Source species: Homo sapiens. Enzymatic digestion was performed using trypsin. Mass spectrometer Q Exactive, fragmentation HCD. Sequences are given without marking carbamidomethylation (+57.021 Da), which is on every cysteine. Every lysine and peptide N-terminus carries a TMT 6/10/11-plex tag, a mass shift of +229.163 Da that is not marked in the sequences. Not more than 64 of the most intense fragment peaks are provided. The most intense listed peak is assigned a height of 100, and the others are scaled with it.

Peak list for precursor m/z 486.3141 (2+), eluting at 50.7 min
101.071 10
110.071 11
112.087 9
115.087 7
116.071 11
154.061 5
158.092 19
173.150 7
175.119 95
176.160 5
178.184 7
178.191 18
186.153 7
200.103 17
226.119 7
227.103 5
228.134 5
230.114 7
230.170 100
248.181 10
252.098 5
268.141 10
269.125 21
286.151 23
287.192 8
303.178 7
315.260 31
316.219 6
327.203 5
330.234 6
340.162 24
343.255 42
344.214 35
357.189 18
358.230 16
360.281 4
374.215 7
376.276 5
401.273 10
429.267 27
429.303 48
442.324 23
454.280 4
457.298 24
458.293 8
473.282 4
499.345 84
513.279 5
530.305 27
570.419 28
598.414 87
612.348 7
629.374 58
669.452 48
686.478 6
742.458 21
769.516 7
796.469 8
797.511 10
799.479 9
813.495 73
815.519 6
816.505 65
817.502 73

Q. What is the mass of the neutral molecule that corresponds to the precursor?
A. Neutral mass: 970.614 Da; formula: (m/z − 1.00728) × 2.

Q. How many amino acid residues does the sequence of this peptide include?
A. It contains 7 residues.

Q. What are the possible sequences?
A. IVGVAQR, 99%

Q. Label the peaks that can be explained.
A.
230.170 tag ion
175.119 y1
598.414 b4
499.345 b3
629.374 y6
669.452 b5
343.255 b1
315.260 a1
570.419 a4
530.305 y5
286.151 y2-17
442.324 b2
158.092 y1-17
357.189 y3-17
200.103 int AQ
101.071 immonium Q
797.511 b6
112.087 immonium R-17
374.215 y3
303.178 y2
612.348 y6-17
769.516 a6
228.134 int GVA
327.203 int VGVA
513.279 y5-17
473.282 y4

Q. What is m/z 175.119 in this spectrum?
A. The ion observed at m/z 175.119 is y1. It represents the last residue (R), charge 1+.

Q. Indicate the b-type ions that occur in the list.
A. b1, b2, b3, b4, b5 and b6.